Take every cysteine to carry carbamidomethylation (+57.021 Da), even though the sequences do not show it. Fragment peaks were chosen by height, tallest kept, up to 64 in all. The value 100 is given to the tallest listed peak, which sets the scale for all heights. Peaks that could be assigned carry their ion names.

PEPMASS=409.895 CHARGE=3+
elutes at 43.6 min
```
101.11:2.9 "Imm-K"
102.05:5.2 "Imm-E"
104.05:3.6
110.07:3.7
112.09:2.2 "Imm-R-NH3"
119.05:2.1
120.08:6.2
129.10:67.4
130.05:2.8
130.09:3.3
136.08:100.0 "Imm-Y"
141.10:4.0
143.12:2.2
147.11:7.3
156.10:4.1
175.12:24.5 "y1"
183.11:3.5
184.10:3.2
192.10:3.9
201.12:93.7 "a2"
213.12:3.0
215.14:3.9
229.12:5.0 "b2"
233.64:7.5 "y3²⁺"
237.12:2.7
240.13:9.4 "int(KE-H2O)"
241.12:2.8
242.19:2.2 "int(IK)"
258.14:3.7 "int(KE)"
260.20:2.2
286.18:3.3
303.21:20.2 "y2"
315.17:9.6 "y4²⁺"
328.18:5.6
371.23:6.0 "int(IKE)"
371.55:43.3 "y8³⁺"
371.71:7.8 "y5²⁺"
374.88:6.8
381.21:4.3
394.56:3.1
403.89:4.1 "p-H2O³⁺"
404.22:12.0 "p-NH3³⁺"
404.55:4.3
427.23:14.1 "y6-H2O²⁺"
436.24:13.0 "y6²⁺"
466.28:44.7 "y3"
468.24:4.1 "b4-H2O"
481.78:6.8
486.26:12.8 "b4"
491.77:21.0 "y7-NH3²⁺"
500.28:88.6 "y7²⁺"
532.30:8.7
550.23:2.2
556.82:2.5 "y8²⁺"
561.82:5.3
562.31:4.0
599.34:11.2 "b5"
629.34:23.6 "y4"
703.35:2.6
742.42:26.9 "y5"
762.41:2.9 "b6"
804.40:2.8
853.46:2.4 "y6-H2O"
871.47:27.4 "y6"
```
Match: DIKELYYKR [very high, 99%]
Matched intensity: 77%
Bonds covered: 8 of 8
Order not shown by the fragments: none

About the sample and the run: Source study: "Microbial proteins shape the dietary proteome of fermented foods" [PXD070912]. The sample: material: tempeh; extract: SDS lysate, S-Trap tryptic peptides. The proteins underwent trypsin digestion. The instrument in this experiment was Orbitrap Exploris 480; ions were fragmented by HCD.